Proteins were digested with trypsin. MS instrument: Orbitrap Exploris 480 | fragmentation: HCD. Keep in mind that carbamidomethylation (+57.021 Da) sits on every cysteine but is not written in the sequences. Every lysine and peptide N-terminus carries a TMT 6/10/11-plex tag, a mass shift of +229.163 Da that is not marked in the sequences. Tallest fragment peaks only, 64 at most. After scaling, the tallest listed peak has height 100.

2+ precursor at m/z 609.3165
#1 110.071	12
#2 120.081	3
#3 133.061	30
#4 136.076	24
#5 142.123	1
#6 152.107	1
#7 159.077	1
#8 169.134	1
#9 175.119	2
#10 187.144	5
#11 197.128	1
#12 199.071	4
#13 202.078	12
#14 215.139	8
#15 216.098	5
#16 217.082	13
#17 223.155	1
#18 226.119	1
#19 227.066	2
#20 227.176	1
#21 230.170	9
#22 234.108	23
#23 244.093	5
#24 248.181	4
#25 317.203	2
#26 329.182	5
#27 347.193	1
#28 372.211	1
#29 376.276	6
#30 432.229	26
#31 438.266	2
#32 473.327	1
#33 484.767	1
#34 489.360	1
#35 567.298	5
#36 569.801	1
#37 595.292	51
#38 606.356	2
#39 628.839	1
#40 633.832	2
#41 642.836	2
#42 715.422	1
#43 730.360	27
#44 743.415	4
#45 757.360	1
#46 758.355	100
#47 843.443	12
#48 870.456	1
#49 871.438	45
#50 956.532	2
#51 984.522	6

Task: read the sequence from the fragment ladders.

The precursor appears at m/z 609.3165 with charge 2+; its neutral mass is 1216.618 Da.

The y ladder begins at 19.018 (water plus a proton) and is read from the C-terminus:
y1 133.061: +114.043 = N
y2 234.108: +101.047 = T
y3 347.193: +113.085 = L/I
Last y ion to MH+: 870.43 = a gap of unknown composition

b series, N-terminal end first, starting from the mass of a proton (1.007):
b1 317.203: +316.196 = S with the terminal +229.16
b2 432.229: +115.026 = D
b3 595.292: +163.063 = Y
b4 758.355: +163.063 = Y
b5 871.438: +113.083 = L/I
b6 984.522: +113.084 = L/I
Delta mass, final b ion to full peptide (MH+ minus water): 215.09 = maybe N + T, or Q + S; order not shown

The matched peptide is SDYYILTN, calculated mass 1216.618 Da. Note that the steps do not separate L from I.

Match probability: 0.99
Annotated peaks: {"y1": 133.061, "immonium Y": 136.076, "int LT-CO": 187.144, "int LT-H2O": 197.128, "int LT": 215.139, "y2-H2O": 216.098, "y2-NH3": 217.082, "int IL": 227.176, "whole tag": 230.170, "y2": 234.108, "b1": 317.203, "y3-H2O": 329.182, "y3": 347.193, "b2": 432.229, "a3": 567.298, "b3": 595.292, "a4": 730.360, "b4": 758.355, "a5": 843.443, "b5": 871.438, "a6": 956.532, "b6": 984.522}